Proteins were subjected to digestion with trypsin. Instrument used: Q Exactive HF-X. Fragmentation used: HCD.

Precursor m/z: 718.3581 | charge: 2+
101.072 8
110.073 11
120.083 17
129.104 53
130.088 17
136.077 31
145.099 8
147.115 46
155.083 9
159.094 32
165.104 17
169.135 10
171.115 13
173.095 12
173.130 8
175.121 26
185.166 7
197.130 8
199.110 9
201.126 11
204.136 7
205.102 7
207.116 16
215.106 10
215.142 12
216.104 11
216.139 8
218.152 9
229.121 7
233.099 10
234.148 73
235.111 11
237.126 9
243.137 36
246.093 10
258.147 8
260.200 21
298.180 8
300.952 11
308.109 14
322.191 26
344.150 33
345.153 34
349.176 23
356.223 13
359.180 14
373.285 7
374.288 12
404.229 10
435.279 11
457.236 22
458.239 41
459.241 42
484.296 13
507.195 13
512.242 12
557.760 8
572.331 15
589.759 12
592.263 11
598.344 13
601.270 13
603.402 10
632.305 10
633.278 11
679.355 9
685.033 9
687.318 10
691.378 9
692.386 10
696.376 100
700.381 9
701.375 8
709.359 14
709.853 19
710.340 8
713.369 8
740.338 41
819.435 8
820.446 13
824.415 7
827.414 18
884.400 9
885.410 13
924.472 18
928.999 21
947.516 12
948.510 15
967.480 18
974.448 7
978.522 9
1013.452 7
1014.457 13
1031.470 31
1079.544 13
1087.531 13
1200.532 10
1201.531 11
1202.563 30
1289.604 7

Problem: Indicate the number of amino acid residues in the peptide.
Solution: 12 residues long.

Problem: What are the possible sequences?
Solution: RDVLPDPMYN[+0.9840]SK, high, 99%

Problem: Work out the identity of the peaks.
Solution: 147.115 = y1 | 234.148 = y2 | 349.176 = y3 | 512.242 = y4 | 740.338 = y6 | 484.296 = b4 | 696.376 = b6 | 924.472 = b8 | 1087.531 = b9 | 1202.563 = b10 | 1289.604 = b11 | 129.104 = y1-H2O | 130.088 = y1-NH3 | 216.139 = y2-H2O | 679.355 = b6-NH3 | 507.195 = internal DPMY | 136.077 = imm(Y)

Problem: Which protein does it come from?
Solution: Small ribosomal subunit protein uS7 (rpsG, A0A2R7ZTN1, Carnobacterium divergens), residues 10 to 21; number of other genes with the same peptide: 2.

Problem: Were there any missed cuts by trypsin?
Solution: 1 altogether: after R1.

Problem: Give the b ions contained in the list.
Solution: b4, b6, b8, b9, b10 and b11.

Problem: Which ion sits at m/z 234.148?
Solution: m/z 234.148 is labelled y2, which refers to the last 2 residues (SK), charge 1+.